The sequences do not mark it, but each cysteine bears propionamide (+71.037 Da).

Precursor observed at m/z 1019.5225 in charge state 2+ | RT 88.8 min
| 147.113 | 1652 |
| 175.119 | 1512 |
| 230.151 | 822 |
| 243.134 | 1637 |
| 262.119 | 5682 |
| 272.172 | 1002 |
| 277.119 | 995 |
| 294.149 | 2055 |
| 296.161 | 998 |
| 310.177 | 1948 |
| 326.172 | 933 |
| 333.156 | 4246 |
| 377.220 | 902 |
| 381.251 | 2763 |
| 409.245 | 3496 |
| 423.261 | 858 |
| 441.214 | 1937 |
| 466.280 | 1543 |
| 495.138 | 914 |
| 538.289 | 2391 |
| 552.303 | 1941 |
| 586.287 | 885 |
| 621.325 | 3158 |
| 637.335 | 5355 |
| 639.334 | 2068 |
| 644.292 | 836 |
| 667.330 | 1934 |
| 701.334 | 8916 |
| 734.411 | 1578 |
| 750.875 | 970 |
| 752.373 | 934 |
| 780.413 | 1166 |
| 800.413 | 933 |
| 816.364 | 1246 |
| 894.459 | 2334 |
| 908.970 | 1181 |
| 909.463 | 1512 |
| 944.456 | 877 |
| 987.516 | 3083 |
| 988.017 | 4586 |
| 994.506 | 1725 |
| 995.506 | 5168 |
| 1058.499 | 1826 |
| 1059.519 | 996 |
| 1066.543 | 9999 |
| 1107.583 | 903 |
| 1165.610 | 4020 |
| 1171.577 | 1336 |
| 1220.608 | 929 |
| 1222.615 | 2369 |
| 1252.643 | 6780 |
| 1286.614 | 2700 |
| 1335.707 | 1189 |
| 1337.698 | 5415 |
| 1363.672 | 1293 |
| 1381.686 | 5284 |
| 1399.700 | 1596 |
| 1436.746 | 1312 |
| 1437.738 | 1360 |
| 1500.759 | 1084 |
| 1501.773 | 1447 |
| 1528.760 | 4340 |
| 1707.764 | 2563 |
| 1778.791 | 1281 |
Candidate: (pyro)-QLALETIDINKDPYFM(ox)K
Match probability: 99%
Mods: cyclisation to pyroglutamate on the N-terminus and oxidation on M16; Elemental formula: C93H144N20O29S; Theoretical neutral mass: 2037.0129 Da; Error: +8.6 ppm; Explained intensity: 50%; Cleavages seen: 13 of 16; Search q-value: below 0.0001; Precursor neutral mass: 2037.030 Da; Residues the ladder does not order: Q1-A3, P13-Y14
Assignments:
| 147.113 | 1652 | = y1
| 175.119 | 1512 | = ?
| 230.151 | 822 | = y2-CH4SO
| 243.134 | 1637 | = ?
| 262.119 | 5682 | = ?
| 272.172 | 1002 | = ?
| 277.119 | 995 | = y2-NH3
| 294.149 | 2055 | = y2
| 296.161 | 998 | = b3
| 310.177 | 1948 | = ?
| 326.172 | 933 | = ?
| 333.156 | 4246 | = ?
| 377.220 | 902 | = y3-CH4SO
| 381.251 | 2763 | = a4
| 409.245 | 3496 | = b4
| 423.261 | 858 | = ?
| 441.214 | 1937 | = y3
| 466.280 | 1543 | = ?
| 495.138 | 914 | = ?
| 538.289 | 2391 | = b5
| 552.303 | 1941 | = ?
| 586.287 | 885 | = ?
| 621.325 | 3158 | = b6-H2O
| 637.335 | 5355 | = y5-CH4SO
| 639.334 | 2068 | = b6
| 644.292 | 836 | = ?
| 667.330 | 1934 | = ?
| 701.334 | 8916 | = y5
| 734.411 | 1578 | = b7-H2O
| 750.875 | 970 | = y12²⁺
| 752.373 | 934 | = ?
| 780.413 | 1166 | = ?
| 800.413 | 933 | = ?
| 816.364 | 1246 | = y6
| 894.459 | 2334 | = ?
| 908.970 | 1181 | = ?
| 909.463 | 1512 | = ?
| 944.456 | 877 | = y7
| 987.516 | 3083 | = precursor-CH4SO²⁺
| 988.017 | 4586 | = precursor-CH4SO²⁺ 13C
| 994.506 | 1725 | = y8-CH4SO
| 995.506 | 5168 | = ?
| 1058.499 | 1826 | = y8
| 1059.519 | 996 | = ?
| 1066.543 | 9999 | = ?
| 1107.583 | 903 | = y9-CH4SO
| 1165.610 | 4020 | = ?
| 1171.577 | 1336 | = y9
| 1220.608 | 929 | = ?
| 1222.615 | 2369 | = y10-CH4SO
| 1252.643 | 6780 | = ?
| 1286.614 | 2700 | = y10
| 1335.707 | 1189 | = ?
| 1337.698 | 5415 | = b12
| 1363.672 | 1293 | = ?
| 1381.686 | 5284 | = y11-H2O
| 1399.700 | 1596 | = y11
| 1436.746 | 1312 | = y12-CH4SO
| 1437.738 | 1360 | = y12-CH4SO 13C
| 1500.759 | 1084 | = ?
| 1501.773 | 1447 | = ?
| 1528.760 | 4340 | = ?
| 1707.764 | 2563 | = ?
| 1778.791 | 1281 | = ?

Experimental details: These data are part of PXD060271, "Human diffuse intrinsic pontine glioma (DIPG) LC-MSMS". Sampled organism(s): Homo sapiens. Proteins were cut into peptides with trypsin. Which instrument and fragmentation? Q Exactive HF and HCD.